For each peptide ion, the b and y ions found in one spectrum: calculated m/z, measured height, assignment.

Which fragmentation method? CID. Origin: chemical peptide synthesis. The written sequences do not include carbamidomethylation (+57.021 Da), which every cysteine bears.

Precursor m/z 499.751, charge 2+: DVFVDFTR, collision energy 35
175.119	19	y1
215.103	258	b2
269.635	2	y4 2+
276.167	31	y2
319.169	2	y5 2+
362.171	211	b3
392.703	268	y6 2+
423.235	75	y3
442.237	12	y7 2+
461.239	192	b4
538.262	307	y4
576.266	51	b5
637.330	293	y5
723.335	24	b6
784.399	999	y6
824.383	32	b7

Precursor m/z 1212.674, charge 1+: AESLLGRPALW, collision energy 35
389.218	3	y3
401.203	7	b4
486.271	82	y4
514.287	22	b5
571.309	9	b6
642.372	18	y5
699.394	98	y6
727.410	343	b7
812.478	40	y7
824.462	8	b8
895.500	51	b9
925.562	42	y8
1008.584	295	b10
1012.594	999	y9
1141.636	11	y10

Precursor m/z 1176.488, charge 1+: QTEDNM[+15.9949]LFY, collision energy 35
359.156	21	b3
442.234	3	y3
474.183	24	b4
588.226	21	b5
589.269	77	y4
703.312	108	y5
735.261	94	b6
818.339	38	y6
848.345	311	b7
947.382	106	y7
995.414	999	b8
1048.429	31	y8

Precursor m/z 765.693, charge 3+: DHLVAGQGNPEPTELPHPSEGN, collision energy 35
233.126	2	b4 2+
253.093	16	b2
297.156	3	b6 2+
319.125	8	y3
361.185	10	b7 2+
366.177	35	b3
369.164	9	y7 2+
389.696	5	b8 2+
406.157	13	y4
446.717	38	b9 2+
465.246	67	b4
490.228	4	y9 2+
495.244	43	b10 2+
503.210	47	y5
536.283	72	b5
540.751	4	y10 2+
559.765	293	b11 2+
589.278	999	y11 2+
593.304	18	b6
608.291	12	b12 2+
640.269	37	y6
658.815	25	b13 2+
702.326	561	y13 2+
721.363	118	b7
723.336	130	b14 2+
737.321	196	y7
778.384	41	b8
779.878	62	b15 2+
787.858	61	y15 2+
828.405	19	b16 2+
850.405	133	y8
880.398	32	y17 2+
892.427	540	b9
896.934	20	b17 2+
915.916	53	y18 2+
965.451	11	y19 2+
979.448	37	y9
988.977	8	b19 2+
989.480	9	b10
1021.993	10	y20 2+
1053.498	19	b20 2+
1080.496	18	y10
1082.009	27	b21 2+
1090.522	9	y21 2+
1118.522	419	b11
1177.548	622	y11
1215.575	4	b12
1306.591	8	y12
1316.623	1	b13
1403.644	20	y13
1445.666	4	b14

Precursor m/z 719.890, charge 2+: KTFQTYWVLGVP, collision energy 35
215.139	1	y2
230.150	1	b2
272.160	5	y3
377.218	6	b3
385.198	7	b6 2+
385.245	7	y4
478.237	4	b7 2+
484.313	2	y5
505.277	15	b4
584.313	16	b9 2+
606.325	42	b5
612.824	112	b10 2+
662.358	999	b11 2+
670.392	18	y6
769.388	60	b6
833.456	3	y7
934.503	1	y8
955.467	13	b7
1054.536	20	b8
1062.562	2	y9
1167.620	35	b9
1209.630	2	y10
1224.641	37	b10
1310.678	1	y11
1323.710	131	b11

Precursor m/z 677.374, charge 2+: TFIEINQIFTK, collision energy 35
248.160	131	y2
249.123	417	b2
362.207	209	b3
395.229	558	y3
432.253	1	y7 2+
491.250	289	b4
496.774	3	y8 2+
508.313	315	y4
553.316	813	y9 2+
604.334	316	b5
626.850	54	y10 2+
636.372	159	y5
718.377	73	b6
750.414	866	y6
846.436	205	b7
863.499	593	y7
959.520	434	b8
992.541	999	y8
1105.625	949	y9
1106.588	601	b9
1207.636	131	b10
1252.694	2	y10

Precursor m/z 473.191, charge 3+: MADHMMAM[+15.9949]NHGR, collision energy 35
175.119	139	y1
185.103	31	y3 2+
203.085	111	b2
228.089	1	b4 2+
232.140	133	y2
242.125	33	y4 2+
293.609	7	b5 2+
315.642	60	y5 2+
318.112	83	b3
351.161	125	y6 2+
359.129	19	b6 2+
369.199	139	y3
394.648	68	b7 2+
416.681	263	y7 2+
455.171	213	b4
482.202	228	y8 2+
483.242	246	y4
550.731	396	y9 2+
586.211	113	b5
593.717	56	b10 2+
608.244	826	y10 2+
622.227	22	b11 2+
630.278	79	y5
643.763	999	y11 2+
701.315	93	y6
717.252	62	b6
788.289	97	b7
832.355	71	y7
935.324	26	b8
963.396	31	y8
1049.367	9	b9

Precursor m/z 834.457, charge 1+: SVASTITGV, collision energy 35
258.145	33	b3
276.155	64	y3
345.177	93	b4
389.239	91	y4
446.225	172	b5
490.287	168	y5
559.309	983	b6
577.319	256	y6
648.356	531	y7
660.356	833	b7
717.378	999	b8
747.425	106	y8

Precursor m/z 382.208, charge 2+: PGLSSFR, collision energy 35
155.081	467	b2
175.119	41	y1
248.629	2	y4 2+
268.166	264	b3
305.171	17	y5 2+
322.187	58	y2
355.198	90	b4
409.219	271	y3
442.230	14	b5
496.251	989	y4
589.298	18	b6
609.336	645	y5
666.357	999	y6

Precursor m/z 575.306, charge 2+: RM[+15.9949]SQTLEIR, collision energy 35
175.119	82	y1
260.121	1	b4 2+
265.668	1	y4 2+
288.203	999	y2
304.144	4	b2
310.645	1	b5 2+
367.187	4	b6 2+
391.176	7	b3
417.246	8	y3
431.708	13	b7 2+
488.250	13	b8 2+
497.255	5	y8 2+
519.234	15	b4
530.330	116	y4
620.282	12	b5
631.377	10	y5
733.366	47	b6
759.436	19	y6
846.468	41	y7
862.409	744	b7
975.493	81	b8
993.503	46	y8